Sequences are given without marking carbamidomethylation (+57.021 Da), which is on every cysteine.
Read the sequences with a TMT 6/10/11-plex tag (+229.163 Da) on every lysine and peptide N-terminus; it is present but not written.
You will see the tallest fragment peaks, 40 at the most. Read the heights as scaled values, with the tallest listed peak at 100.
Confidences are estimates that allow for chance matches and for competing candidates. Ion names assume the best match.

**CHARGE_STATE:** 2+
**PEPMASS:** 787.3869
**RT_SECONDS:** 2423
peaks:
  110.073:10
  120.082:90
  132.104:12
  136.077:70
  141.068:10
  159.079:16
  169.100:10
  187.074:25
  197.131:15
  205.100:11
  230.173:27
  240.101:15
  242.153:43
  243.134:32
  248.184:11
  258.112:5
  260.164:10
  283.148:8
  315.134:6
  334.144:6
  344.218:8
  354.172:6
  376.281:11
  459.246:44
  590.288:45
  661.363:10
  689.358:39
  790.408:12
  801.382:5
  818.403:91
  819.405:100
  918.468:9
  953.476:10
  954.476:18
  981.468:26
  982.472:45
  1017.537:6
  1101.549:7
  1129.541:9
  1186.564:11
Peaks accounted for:
120.082,imm. F
132.104,y1
136.077,imm. Y
159.079,int. GE-CO
187.074,int. GE
205.100,int. FG
230.173,cleaved tag
240.101,int. EQ-H2O
242.153,y2-H2O
243.134,y2-NH3
258.112,int. EQ
260.164,y2
315.134,int. GEQ
334.144,int. FGE
344.218,b1
459.246,b2
590.288,b3
661.363,a4
689.358,b4
790.408,a5
801.382,b5-NH3
818.403,b5
953.476,a6
981.468,b6
Ranked matches:
- NDMVEYFGEQL, 99%
Mods: only the fixed ones
Precursor mass error: +16.5 ppm
Intensity explained: 70%
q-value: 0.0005
Specificity: one end was not made by the enzyme
Stretches of unproven order: F7-E9

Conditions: The sample originates from Arabidopsis thaliana. Conditions of this sample: material: whole seedlings. The protein sample was treated with trypsin for digestion. Note that the data were acquired on Q Exactive with HCD fragmentation.